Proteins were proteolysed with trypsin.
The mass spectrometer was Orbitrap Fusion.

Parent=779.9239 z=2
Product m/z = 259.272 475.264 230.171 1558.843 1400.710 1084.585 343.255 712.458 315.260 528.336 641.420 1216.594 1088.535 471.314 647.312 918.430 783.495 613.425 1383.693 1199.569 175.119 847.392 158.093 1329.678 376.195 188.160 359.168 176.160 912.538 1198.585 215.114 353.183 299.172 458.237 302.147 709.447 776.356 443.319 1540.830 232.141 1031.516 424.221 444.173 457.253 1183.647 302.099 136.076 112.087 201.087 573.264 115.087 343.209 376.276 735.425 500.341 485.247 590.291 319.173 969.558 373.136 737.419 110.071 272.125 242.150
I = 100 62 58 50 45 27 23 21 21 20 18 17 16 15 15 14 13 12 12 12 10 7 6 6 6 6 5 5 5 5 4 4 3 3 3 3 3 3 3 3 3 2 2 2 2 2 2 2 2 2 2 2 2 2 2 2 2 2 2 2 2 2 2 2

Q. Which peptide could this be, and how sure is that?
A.
  (tmt)-IQGIAAEGDVGSGR (prob. 99%)

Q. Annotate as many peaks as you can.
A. Imm-R-NH3 at 112.087 | y1-NH3 at 158.093 | y1 at 175.119 | int(AE) at 201.087 | y2-NH3 at 215.114 | whole tag at 230.171 | y2 at 232.141 | int(GIA) at 242.150 | int(AAE) at 272.125 | int(QGI) at 299.172 | int(EGD) at 302.099 | y3-NH3 at 302.147 | a1 at 315.260 | y3 at 319.173 | b1 at 343.255 | y4-NH3 at 359.168 | int(AEGD) at 373.136 | y4 at 376.195 | a2 at 443.319 | y5-H2O at 457.253 | y5-NH3 at 458.237 | b2 at 471.314 | y5 at 475.264 | a3 at 500.341 | b3 at 528.336 | y6-NH3 at 573.264 | y6 at 590.291 | a4 at 613.425 | b4 at 641.420 | y7 at 647.312 | b5 at 712.458 | y8 at 776.356 | b6 at 783.495 | y9 at 847.392 | b7 at 912.538 | y10 at 918.430 | b8 at 969.558 | y11 at 1031.516 | b9 at 1084.585 | y12 at 1088.535 | b10 at 1183.647 | y13-H2O at 1198.585 | y13-NH3 at 1199.569 | y13 at 1216.594 | prec at 1558.843